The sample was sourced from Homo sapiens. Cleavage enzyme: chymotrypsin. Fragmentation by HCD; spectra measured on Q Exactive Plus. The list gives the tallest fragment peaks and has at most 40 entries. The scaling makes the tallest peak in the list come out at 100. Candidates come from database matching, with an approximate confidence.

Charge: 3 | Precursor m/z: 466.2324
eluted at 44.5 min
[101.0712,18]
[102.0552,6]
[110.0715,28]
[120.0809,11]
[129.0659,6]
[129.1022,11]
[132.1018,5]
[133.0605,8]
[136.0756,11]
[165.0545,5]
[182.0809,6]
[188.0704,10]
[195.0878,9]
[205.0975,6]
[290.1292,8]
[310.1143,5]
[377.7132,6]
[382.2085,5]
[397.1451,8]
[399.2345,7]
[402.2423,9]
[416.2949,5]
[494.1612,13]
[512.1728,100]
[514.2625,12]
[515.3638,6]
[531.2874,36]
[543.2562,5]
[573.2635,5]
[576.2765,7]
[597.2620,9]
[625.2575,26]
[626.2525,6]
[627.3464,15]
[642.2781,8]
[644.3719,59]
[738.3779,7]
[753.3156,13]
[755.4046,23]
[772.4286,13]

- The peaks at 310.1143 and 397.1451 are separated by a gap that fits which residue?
  The two peaks differ by 87.0308; this matches serine (S), residue mass 87.0320.

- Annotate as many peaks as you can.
  512.1728 = b5 | 644.3719 = y5 | 531.2874 = y4 | 110.0715 = imm. H | 625.2575 = b6 | 755.4046 = y6-NH3 | 101.0712 = imm. Q | 627.3464 = y5-NH3 | 772.4286 = y6 | 494.1612 = b5-H2O | 753.3156 = b7 | 514.2625 = y4-NH3 | 402.2423 = y3 | 195.0878 = b2 | 597.2620 = a6 | 133.0605 = y1 | 397.1451 = b4 | 576.2765 = b10++ | 399.2345 = internal LER | 102.0552 = imm. E | 377.7132 = y6-H2O++ | 310.1143 = b3

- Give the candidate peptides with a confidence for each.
  1. HGDSDLQLERIN	0.99

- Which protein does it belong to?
  Tubulin beta-4A chain (TUBB4A, P04350), residues 37 to 48 (not unique: other genes encoding it, 3).